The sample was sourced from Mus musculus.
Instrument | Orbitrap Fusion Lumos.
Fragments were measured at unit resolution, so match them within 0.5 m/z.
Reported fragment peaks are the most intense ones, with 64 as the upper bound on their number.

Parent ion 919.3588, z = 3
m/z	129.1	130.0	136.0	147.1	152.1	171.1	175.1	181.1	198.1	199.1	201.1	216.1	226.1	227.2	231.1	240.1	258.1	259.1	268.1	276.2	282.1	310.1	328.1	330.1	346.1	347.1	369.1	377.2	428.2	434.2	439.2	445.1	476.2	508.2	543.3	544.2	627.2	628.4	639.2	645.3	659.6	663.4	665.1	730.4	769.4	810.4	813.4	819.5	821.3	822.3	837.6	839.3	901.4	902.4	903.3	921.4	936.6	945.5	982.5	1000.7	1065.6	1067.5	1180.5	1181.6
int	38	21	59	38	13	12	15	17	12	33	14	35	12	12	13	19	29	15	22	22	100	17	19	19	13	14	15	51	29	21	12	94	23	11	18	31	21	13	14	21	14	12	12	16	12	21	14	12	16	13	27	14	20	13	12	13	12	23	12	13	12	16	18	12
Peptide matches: {"SQS[Phospho]EEQSEAS[Phospho]SEHLEQFTQSAEK": "40%", "SQS[Phospho]EEQSEASS[Phospho]EHLEQFTQSAEK": "30%", "SQS[Phospho]EEQS[Phospho]EASSEHLEQFTQSAEK": "10%", "something unlisted": "20%"}
Protein: Soluble lamin-associated protein of 75 kDa (Fam169a, Q5XG69); Protein's organism: Mus musculus; Measured neutral mass: 2755.055 Da
Annotation, assuming the first: 129.1 y1-H2O; 147.1 y1; 198.1 b2-H2O; 199.1 b2-NH3; 216.1 b2; 276.2 y2; 282.1 y5++; 347.1 y3; 434.2 y4; 543.3 b5-H3PO4; 645.3 y6-H2O; 659.6 y11++; 663.4 y6; 810.4 y7; 837.6 y15-H3PO4++; 839.3 b7-NH3; 921.4 y8-NH3; 945.5 y17-H3PO4++; 1067.5 y9; 1180.5 y10; 1181.6 y10 isotope